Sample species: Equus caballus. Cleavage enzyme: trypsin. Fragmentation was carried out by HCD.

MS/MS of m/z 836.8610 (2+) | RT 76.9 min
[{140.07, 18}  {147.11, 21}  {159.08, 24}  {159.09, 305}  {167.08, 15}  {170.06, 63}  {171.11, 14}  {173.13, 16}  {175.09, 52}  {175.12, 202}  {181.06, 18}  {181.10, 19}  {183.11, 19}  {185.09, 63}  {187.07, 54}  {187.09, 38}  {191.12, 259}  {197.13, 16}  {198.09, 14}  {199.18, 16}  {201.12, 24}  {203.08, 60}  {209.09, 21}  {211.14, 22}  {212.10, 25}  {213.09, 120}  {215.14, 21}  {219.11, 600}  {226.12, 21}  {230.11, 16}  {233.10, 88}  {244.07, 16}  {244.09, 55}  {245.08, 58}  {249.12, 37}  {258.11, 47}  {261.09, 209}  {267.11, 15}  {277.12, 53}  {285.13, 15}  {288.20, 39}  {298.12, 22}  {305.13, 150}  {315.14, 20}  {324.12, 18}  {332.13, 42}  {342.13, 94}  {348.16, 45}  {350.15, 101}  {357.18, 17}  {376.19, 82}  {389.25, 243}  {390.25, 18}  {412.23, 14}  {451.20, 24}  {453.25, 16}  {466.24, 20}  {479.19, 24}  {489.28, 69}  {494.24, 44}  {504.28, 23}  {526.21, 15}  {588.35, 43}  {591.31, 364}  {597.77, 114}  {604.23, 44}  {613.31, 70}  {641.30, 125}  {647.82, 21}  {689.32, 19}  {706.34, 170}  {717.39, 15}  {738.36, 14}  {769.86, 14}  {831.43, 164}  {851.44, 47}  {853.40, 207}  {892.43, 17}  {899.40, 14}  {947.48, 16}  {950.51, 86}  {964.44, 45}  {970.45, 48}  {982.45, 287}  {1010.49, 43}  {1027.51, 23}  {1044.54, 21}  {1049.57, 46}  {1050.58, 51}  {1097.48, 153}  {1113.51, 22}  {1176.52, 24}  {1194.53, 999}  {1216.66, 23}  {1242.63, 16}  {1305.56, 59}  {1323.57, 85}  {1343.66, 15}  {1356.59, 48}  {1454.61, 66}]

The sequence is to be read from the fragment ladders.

The precursor has m/z 836.8610 and charge 2+, which gives a neutral mass of 1671.707 Da.

y series, C-terminal residue first, counted from water plus a proton (19.018):
y1 175.12: +156.10 = R
y2 288.20: +113.08 = L/I
y3 389.25: +101.05 = T
y4 504.28: +115.03 = D
y5 591.31: +87.03 = S
y6 706.34: +115.03 = D
y7 853.40: +147.06 = F
y8 982.45: +129.05 = E
y9 1097.48: +115.03 = D
y10 1194.53: +97.05 = P
y11 1323.57: +129.04 = E
y12 1454.61: +131.04 = M
The last y ion falls 218.10 short of MH+, which corresponds to a gap that may be A + F (this step gives no order)

b series, read from the N-terminus, beginning at a proton (1.007):
b2 219.11: +218.10 = a gap that may be A + F (this step gives no order)
b3 350.15: +131.04 = M
b4 479.19: +129.04 = E

These steps get as far as {218.10}MEPDEFDSDTLR, leaving the gaps open. I and L are not distinguished.

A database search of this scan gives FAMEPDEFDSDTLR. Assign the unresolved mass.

The gap of 218.10 is FA, calculated 218.106.
The peptide's calculated mass is 1671.709 Da.

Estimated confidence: 99%
Matched peaks:
mz,ion
1194.53,y10
219.11,b2
591.31,y5
982.45,y8
191.12,a2
389.25,y3
261.09,internal ME
853.40,y7
175.12,y1
706.34,y6
1097.48,y9
213.09,internal PD
597.77,y10^2
350.15,b3
342.13,internal EPD
233.10,internal ME-28
1323.57,y11
1454.61,y12
185.09,internal PD-28
203.08,internal AM
1305.56,y11-18
245.08,internal DE
277.12,internal EF
175.09,internal AM-28
964.44,y8-18
604.23,internal PDEFD
332.13,internal AME
288.20,y2
249.12,internal EF-28
451.20,a4
479.19,b4
1176.52,y10-18
504.28,y4
215.14,internal TL
324.12,internal EPD-18
197.13,internal TL-18